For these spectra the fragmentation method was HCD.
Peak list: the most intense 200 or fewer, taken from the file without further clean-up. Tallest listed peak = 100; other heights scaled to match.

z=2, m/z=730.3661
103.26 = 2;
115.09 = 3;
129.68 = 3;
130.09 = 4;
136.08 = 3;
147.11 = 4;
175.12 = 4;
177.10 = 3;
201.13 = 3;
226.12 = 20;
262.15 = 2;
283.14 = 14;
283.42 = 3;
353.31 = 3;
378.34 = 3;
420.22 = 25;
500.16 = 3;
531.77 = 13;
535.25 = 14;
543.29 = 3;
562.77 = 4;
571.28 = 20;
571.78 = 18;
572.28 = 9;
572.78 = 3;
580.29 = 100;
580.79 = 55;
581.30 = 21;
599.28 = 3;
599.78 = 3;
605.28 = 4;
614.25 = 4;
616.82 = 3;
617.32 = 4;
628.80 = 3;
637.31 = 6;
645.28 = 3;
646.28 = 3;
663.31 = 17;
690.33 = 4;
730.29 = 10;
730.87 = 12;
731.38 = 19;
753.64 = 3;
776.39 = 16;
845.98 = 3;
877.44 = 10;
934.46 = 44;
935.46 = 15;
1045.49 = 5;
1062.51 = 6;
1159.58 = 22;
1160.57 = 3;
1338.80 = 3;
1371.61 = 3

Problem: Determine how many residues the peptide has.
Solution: A total of 14 residues.

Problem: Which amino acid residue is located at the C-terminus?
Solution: Arginine, i.e. R.

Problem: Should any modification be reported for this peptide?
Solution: No modifications to list.

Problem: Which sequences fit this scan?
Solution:
- VSNPQGTLQDGTSR, probability 99%

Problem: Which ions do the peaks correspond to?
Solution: 580.29: y11²⁺, 580.79: y11²⁺ iso1, 934.46: y9, 420.22: y4, 1159.58: y11, 581.30: y11²⁺ iso2, 226.12: int(PQ), 571.28: y11-H2O²⁺, 571.78: y11-H2O²⁺ iso1, 663.31: y6, 776.39: y7, 935.46: y9 iso1, 535.25: y5, 283.14: b3-H2O, 531.77: y10²⁺, 877.44: y8, 572.28: y11-H2O²⁺ iso2, 1062.51: y10, 637.31: y12²⁺, 1045.49: y10-NH3, 175.12: y1, 1160.57: y11 iso1, 572.78: y11-H2O²⁺ iso3, 646.28: y6-NH3, 628.80: y12-NH3²⁺, 262.15: y2

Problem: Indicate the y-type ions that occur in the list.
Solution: y1, y2, y4, y5, y6, y7, y8, y9, y10, y11 and y12.